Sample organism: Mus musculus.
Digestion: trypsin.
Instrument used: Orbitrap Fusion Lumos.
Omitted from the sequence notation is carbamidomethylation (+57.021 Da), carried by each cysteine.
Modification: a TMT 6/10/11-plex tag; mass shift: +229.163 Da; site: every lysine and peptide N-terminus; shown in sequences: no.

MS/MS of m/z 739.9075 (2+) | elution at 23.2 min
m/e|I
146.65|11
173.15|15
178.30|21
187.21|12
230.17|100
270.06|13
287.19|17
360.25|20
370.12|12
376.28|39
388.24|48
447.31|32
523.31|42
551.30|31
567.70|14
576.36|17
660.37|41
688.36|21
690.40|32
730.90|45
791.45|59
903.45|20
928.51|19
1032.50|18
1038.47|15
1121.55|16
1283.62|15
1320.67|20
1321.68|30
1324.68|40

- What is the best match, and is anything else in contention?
  1. GTYHTNEAK	99%

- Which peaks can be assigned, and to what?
  m/z 376.28: y(1)
m/z 447.31: y(2)
m/z 576.36: y(3)
m/z 690.40: y(4)
m/z 791.45: y(5)
m/z 928.51: y(6)
m/z 287.19: b(1)
m/z 388.24: b(2)
m/z 551.30: b(3)
m/z 688.36: b(4)
m/z 903.45: b(6)
m/z 1032.50: b(7)
m/z 360.25: a(2)
m/z 523.31: a(3)
m/z 660.37: a(4)
m/z 730.90: parent-H2O++
m/z 230.17: cleaved tag

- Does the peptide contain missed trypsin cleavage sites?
  The peptide contains none.

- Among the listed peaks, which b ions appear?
  b1, b2, b3, b4, b6 and b7.

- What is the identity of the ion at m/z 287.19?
  The peak at m/z 287.19 is b(1): the first residue (G), charge 1+.